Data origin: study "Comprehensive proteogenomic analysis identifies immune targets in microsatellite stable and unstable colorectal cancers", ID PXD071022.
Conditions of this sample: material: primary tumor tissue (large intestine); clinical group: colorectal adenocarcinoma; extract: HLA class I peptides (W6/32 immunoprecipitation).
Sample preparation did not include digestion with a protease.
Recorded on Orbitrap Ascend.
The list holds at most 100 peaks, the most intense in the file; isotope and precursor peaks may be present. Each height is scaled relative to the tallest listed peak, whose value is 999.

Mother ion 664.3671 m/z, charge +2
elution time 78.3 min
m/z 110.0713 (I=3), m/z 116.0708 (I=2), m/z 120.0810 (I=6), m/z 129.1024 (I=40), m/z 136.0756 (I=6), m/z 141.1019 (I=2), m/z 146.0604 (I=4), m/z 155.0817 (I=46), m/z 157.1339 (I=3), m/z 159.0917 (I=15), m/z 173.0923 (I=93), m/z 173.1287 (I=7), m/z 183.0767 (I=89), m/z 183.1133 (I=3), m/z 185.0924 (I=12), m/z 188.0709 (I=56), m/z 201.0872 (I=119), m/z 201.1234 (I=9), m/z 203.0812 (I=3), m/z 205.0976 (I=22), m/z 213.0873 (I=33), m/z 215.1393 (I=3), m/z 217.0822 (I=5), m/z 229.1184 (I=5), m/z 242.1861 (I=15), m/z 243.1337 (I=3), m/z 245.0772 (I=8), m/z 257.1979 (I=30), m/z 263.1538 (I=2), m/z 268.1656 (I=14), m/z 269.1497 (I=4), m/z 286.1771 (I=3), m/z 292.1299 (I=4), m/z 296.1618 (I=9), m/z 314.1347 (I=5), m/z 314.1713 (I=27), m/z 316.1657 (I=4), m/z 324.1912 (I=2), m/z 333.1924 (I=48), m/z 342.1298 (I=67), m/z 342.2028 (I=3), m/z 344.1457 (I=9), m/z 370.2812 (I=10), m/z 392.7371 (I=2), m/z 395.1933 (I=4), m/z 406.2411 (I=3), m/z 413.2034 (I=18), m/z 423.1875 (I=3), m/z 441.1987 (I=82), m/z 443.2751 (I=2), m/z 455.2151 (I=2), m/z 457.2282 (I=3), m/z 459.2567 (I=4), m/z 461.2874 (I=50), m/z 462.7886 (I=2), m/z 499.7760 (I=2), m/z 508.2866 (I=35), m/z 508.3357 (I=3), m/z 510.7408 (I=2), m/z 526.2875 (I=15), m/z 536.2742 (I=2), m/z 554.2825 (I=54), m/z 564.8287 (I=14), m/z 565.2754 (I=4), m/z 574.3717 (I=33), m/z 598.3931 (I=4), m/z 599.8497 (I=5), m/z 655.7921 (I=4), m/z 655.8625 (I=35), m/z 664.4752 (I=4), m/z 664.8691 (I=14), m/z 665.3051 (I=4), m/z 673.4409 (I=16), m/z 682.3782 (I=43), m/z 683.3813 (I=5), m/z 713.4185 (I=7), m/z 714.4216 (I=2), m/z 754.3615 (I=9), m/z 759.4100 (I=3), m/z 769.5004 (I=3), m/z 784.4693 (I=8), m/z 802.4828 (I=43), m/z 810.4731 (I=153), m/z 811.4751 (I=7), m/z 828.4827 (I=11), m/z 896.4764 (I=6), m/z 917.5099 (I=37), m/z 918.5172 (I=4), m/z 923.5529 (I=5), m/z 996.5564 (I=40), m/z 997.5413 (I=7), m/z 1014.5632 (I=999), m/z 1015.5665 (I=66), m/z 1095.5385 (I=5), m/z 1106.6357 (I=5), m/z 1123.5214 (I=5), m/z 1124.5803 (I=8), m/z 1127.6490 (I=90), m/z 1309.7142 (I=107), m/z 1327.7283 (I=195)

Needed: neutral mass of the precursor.
1326.720 Da, found by subtracting 1.00728 from the m/z and multiplying the difference by 2.

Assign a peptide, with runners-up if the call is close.
EAIPDEVIKKW
Certainty: confident

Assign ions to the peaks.
159.0917: imm W, 173.0923: a2, 183.0767: b2-H2O, 185.0924: int. PD-CO, 201.0872: b2, 201.1234: int. EV-CO, 205.0976: y1, 213.0873: int. PD, 217.0822: int. DE-CO, 229.1184: int. EV, 242.1861: int. IK, 245.0772: int. DE, 257.1979: int. KK, 286.1771: a3, 296.1618: b3-H2O, 314.1713: b3, 316.1657: y2-NH3, 324.1912: int. EVI-H2O, 333.1924: y2, 342.1298: int. PDE, 342.2028: int. EVI, 344.1457: int. DEV, 370.2812: int. IKK, 392.7371: y6-H2O++, 441.1987: int. PDEV, 443.2751: y3-H2O, 455.2151: int. IPDE, 457.2282: int. DEVI, 459.2567: y7++, 461.2874: y3, 554.2825: int. PDEVI, 574.3717: y4, 599.8497: y10++, 673.4409: y5, 682.3782: int. PDEVIK, 683.3813: int. PDEVIK M+1, 754.3615: b7, 784.4693: y6-H2O, 802.4828: y6, 917.5099: y7, 918.5172: y7 M+1, 996.5564: y8-H2O, 997.5413: y8-NH3, 1014.5632: y8, 1015.5665: y8 M+1, 1127.6490: y9, 1327.7283: prec

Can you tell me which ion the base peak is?
m/z 1014.5632 is due to y8, that is, the last 8 residues (PDEVIKKW), charge 1+.

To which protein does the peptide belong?
Insulin-degrading enzyme (IDE, P14735), residues 503 to 513.

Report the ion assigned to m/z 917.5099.
m/z 917.5099: y7, the last 7 residues (DEVIKKW), charge 1+.

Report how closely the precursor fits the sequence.
The expected m/z is 664.3665, making the error +1.0 ppm.